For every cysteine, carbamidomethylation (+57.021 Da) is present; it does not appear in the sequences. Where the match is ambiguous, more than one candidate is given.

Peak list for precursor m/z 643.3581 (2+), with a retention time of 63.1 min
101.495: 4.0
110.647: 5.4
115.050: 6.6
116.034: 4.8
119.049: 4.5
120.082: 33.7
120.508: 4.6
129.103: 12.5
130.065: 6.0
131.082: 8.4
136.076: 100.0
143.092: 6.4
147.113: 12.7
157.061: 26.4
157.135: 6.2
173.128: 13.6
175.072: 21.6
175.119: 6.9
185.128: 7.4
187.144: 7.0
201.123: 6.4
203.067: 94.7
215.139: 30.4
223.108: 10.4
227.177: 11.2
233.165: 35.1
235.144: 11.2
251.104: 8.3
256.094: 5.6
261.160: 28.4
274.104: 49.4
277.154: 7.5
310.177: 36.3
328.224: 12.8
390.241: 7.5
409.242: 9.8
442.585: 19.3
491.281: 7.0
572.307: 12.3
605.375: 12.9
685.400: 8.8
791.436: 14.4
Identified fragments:
147.113 → y1 +K
310.177 → y2 +Y
409.242 → y3 +V
572.307 → y4 +Y
685.400 → y5 +I
203.067 → b2 +SD
274.104 → b3 +A
129.103 → y1-18
256.094 → b3-18
175.072 → a2
157.135 → int(AL-28)
185.128 → int(AL)
187.144 → int(LT-28)
215.139 → int(LT)
227.177 → int(LI)
277.154 → int(IY)
328.224 → int(LTL)
390.241 → int(LIY)
136.076 → imm. Y
Shortlist: {"SDALTLIYVYK": "very high, 99%"}
Share of listed intensity explained: 61%; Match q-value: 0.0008; Measured neutral mass: 1284.702 Da; Order not fixed by the main ion series: S1-D2, L4-L6

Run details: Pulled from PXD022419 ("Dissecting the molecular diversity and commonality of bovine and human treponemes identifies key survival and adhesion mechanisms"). The sample: material: cell pellet. The peptides come from proteins digested with trypsin. For these measurements the instrument was Q Exactive.